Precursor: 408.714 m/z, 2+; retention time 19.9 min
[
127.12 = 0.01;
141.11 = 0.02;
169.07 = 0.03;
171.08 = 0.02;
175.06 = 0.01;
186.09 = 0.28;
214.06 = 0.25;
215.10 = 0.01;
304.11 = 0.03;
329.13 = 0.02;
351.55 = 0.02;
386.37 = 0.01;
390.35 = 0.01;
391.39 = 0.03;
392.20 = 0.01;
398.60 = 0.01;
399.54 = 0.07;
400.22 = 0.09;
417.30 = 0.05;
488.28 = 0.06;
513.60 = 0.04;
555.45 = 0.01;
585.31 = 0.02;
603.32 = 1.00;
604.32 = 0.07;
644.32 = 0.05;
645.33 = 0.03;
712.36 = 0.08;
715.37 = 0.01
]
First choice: NVDAIER
Est. probability: 99%
Mods: none; Formula: C33H57N11O13; Share of listed intensity explained: 75%; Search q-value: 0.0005; Neutral mass: 815.413 Da; Order not shown by the fragments: N1-V2, E6-R7
Assignments: y2 at 304.11, y3 at 417.30, y4 at 488.28, y5 at 603.32, b2 at 214.06, b3 at 329.13, a2 at 186.09, y5 isotope at 604.32

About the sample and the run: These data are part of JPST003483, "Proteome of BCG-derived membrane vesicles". Origin (species): Mycobacterium tuberculosis variant bovis BCG. Sample conditions: strain: BCG; material: membrane vesicles; extract: SDS-PAGE in-gel tryptic digest. Digest: trypsin. Instrument used: LTQ Orbitrap Velos Pro. Fragment masses are of low resolution, good to about 0.5 m/z.